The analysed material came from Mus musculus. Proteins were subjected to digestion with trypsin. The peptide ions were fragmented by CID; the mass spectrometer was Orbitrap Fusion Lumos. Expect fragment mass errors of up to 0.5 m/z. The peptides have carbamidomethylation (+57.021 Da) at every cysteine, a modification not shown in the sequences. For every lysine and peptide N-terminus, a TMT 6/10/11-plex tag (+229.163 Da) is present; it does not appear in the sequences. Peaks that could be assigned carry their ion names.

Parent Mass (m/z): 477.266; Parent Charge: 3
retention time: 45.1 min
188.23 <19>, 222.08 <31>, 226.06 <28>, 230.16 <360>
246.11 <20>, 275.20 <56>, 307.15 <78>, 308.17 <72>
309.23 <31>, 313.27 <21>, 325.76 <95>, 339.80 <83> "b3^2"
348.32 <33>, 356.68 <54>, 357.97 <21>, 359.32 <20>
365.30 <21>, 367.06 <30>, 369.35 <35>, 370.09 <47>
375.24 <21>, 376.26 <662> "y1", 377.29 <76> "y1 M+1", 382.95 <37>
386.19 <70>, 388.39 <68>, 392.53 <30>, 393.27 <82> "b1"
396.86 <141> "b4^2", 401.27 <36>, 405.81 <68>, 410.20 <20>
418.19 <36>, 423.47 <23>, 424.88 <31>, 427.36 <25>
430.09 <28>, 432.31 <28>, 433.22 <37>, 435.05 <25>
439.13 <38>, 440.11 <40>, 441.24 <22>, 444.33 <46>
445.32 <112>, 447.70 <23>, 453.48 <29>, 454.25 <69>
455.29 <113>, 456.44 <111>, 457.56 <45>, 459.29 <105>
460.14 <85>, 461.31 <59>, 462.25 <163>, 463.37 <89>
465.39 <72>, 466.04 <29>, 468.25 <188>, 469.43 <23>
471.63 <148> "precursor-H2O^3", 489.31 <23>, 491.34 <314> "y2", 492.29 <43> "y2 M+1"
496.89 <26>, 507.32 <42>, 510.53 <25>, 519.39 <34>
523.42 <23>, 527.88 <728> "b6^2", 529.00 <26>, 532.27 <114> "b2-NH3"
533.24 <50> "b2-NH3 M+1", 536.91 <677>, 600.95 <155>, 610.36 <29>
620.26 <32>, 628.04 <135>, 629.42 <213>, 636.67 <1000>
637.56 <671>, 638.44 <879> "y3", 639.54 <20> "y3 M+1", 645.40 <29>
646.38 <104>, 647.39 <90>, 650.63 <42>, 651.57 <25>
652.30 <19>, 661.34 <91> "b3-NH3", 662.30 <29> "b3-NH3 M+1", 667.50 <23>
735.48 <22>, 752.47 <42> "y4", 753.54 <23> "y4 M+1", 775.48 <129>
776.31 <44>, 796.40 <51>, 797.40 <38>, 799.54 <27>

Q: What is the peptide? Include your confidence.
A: YRENFDK
Confidence: 99%
Could also be: none